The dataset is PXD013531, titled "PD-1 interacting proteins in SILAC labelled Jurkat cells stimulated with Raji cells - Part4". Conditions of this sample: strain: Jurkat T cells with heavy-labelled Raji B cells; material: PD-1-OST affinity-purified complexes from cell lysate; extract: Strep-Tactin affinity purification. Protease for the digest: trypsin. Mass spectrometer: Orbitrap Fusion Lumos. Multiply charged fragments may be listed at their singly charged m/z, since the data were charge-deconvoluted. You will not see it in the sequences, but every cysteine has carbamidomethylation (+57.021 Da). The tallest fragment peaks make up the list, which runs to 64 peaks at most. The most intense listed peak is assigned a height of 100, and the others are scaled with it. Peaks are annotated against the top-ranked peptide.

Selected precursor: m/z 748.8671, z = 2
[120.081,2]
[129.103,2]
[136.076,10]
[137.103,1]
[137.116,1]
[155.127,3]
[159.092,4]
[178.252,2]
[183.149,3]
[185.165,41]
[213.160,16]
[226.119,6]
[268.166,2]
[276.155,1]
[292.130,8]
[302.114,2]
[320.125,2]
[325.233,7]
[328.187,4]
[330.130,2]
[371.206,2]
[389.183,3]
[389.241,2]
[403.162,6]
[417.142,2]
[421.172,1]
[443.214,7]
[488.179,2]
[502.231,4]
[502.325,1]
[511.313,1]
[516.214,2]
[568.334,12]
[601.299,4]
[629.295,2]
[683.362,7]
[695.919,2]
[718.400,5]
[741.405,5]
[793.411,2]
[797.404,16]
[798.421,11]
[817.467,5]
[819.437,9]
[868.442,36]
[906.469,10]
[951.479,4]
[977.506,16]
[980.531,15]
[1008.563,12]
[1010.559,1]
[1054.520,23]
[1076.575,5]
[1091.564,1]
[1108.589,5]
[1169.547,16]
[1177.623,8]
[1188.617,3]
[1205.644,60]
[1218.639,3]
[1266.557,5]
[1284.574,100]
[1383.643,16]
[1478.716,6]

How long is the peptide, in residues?
13 residues in total.

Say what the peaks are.
155.127 y1 +K[Label:13C(6)15N(2)]; 325.233 y3 +GL; 511.313 y4 +W; 568.334 y5 +G; 683.362 y6 +D; 797.404 y7 +N; 868.442 y8 +A; 1054.520 y9 +W; 1169.547 y10 +D; 1284.574 y11 +D; 1383.643 y12 +V; 213.160 b2 +IV; 328.187 b3 +D; 443.214 b4 +D; 629.295 b5 +W; 137.116 y1-H2O; 1266.557 y11-H2O; 185.165 a2; 601.299 a5; 302.114 DW internal; 330.130 VDD internal; 417.142 DDW internal; 488.179 DDWA internal; 159.092 imm(W)

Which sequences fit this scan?
IVDDWANDGWGLK[Label:13C(6)15N(2)] (0.99)

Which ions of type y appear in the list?
y1, y3, y4, y5, y6, y7, y8, y9, y10, y11 and y12.